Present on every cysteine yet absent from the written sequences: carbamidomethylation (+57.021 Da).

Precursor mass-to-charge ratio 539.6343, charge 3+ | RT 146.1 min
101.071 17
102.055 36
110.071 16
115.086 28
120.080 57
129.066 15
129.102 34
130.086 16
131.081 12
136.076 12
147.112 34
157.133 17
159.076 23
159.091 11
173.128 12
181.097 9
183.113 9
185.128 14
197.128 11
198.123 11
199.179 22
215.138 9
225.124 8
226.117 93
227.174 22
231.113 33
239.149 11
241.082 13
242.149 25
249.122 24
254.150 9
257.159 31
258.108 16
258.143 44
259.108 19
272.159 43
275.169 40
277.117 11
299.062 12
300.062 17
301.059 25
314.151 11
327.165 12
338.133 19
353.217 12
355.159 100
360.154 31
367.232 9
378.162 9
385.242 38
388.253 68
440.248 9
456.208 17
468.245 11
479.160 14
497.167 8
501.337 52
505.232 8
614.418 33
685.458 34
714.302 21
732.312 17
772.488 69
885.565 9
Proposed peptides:
#1 EFTPQEISAIILQK [0.99]
Mods: none
Theoretical neutral mass: 1615.8821 Da
Intensity explained: 78%
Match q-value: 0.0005
Observed mass: 1615.881 Da
Fragment ions:
- 101.071: imm(Q)
- 102.055: a1
- 120.080: imm(F)
- 129.102: y1-18
- 130.086: y1-17
- 131.081: int. SA-28
- 147.112: y1
- 157.133: int. AI-28
- 159.076: int. SA
- 185.128: int. AI
- 198.123: int. PQ-28
- 199.179: int. II-28
- 226.117: int. PQ
- 227.174: int. II
- 242.149: int. LQ
- 249.122: a2
- 254.150: int. ISA-18
- 257.159: y2-18
- 258.108: int. QE
- 258.143: y2-17
- 259.108: b2-18
- 272.159: int. ISA
- 275.169: y2
- 277.117: b2
- 327.165: int. TPQ
- 355.159: int. PQE
- 360.154: b3-18
- 378.162: b3
- 385.242: int. ISAI
- 388.253: y3
- 456.208: int. TPQE
- 468.245: int. PQEI
- 501.337: y4
- 614.418: y5
- 685.458: y6
- 714.302: b6-18
- 732.312: b6
- 772.488: y7
- 885.565: y8

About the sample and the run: For digestion, trypsin was used. The mass spectrometer used was Q Exactive, with HCD as the fragmentation method.